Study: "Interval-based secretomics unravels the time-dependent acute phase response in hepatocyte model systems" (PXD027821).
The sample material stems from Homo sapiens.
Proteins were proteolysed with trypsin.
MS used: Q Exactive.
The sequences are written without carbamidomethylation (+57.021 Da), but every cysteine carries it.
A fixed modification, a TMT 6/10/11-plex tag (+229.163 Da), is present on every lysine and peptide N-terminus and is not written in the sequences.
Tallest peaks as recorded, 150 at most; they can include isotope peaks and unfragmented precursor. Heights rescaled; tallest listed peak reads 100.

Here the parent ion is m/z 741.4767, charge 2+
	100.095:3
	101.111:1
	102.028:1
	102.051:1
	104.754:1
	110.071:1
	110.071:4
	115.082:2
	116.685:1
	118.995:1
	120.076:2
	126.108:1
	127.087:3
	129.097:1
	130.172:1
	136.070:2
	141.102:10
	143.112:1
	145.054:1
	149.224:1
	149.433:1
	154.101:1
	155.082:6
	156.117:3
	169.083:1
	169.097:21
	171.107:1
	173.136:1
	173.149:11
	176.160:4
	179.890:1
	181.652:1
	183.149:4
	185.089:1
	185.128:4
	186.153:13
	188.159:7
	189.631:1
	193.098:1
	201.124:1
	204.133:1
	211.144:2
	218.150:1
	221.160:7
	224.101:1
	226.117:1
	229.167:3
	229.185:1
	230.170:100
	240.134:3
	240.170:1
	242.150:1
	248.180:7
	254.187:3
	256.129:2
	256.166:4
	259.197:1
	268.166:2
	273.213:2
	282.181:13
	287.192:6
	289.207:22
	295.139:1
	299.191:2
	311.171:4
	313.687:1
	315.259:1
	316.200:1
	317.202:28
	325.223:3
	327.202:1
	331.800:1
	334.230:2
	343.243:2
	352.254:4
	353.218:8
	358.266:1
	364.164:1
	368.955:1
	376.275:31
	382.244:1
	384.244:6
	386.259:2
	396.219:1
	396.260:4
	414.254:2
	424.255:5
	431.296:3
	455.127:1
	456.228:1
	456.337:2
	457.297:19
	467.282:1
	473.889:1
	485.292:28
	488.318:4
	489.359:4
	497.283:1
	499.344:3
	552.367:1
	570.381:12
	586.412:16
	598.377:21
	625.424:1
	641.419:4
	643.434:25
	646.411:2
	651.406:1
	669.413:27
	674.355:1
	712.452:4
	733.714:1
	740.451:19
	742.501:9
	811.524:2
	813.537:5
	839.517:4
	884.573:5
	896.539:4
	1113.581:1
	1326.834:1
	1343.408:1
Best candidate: SPAIAAVGPIK (confident)
Chemical formula: C63[13C]8H122N14[15N]2O17
Precursor mass error: +0.4 ppm
Explained intensity: 68%
Cleavages seen: 9 of 10
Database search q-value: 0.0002
Protein's organism: Homo sapiens
Matched peaks:
127.09	int(GP-CO)
141.10	int(PA-CO)
155.08	int(GP)
169.10	int(PA)
183.15	int(PI-CO)
185.13	int(AI)
211.14	int(PI)
230.17	whole tag
242.15	int(AAV)
256.17	int(AIA)
268.17	int(GPI)
282.18	int(PAI)
289.21	a(1)+
317.20	b(1)+
327.20	int(AIAA)
353.22	int(PAIA)
358.27	y(1)-H2O+
376.28	y(1)+
386.26	a(2)+
414.25	b(2)+
424.26	int(PAIAA)
457.30	a(3)+
467.28	b(3)-H2O+
485.29	b(3)+
489.36	y(2)+
570.38	a(4)+
586.41	y(3)+
598.38	b(4)+
625.42	y(4)-H2O+
641.42	a(5)+
643.43	y(4)+
651.41	b(5)-H2O+
669.41	b(5)+
811.52	a(7)+
813.54	y(6)+
839.52	b(7)+
884.57	y(7)+
896.54	b(8)+